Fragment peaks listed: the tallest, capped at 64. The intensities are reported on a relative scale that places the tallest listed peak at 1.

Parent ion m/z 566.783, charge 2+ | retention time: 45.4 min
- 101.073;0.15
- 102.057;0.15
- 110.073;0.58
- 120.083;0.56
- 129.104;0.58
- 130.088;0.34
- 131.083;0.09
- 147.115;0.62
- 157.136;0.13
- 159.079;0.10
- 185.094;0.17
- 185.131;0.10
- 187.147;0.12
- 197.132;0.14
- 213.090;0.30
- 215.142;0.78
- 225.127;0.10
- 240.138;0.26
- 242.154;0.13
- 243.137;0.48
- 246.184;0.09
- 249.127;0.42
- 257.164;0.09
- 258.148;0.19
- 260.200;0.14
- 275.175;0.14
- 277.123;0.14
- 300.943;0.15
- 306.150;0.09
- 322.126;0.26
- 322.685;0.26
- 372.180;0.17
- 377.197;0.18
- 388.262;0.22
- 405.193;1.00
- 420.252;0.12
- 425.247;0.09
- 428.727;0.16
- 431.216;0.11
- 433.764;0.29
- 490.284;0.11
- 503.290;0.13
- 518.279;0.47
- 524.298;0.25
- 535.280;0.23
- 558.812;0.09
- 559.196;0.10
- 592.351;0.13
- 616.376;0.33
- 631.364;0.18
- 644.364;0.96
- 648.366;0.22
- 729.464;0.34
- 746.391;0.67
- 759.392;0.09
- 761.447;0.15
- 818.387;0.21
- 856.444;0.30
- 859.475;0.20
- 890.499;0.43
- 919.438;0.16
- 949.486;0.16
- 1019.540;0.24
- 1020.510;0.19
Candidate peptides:
1. FEPDPLMQR (0.90)
Modified residues: none
Formula: C50H77N13O15S
Monoisotopic mass: 1131.5383 Da
Protein: Cytidylate kinase (cmk, A0A9Q3SWG8)
Precursor neutral mass: 1131.551 Da
Residues whose order the peaks leave open: F1-E2, P5-R9
Identified fragments: 644.364 y(5) | 120.083 immonium F | 249.127 a(2) | 856.444 y(7) | 322.685 y(5)^2+ | 428.727 y(7)^2+ | 101.073 immonium Q | 102.057 immonium E | 277.123 b(2) | 759.392 y(6)

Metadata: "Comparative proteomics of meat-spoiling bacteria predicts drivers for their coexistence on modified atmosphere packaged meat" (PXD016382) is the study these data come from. Sample conditions: material: bacterial cells; medium: meat simulation medium; time: exponential growth phase. Peptides were produced with trypsin as the protease. Which instrument and fragmentation? Q Exactive HF-X and HCD.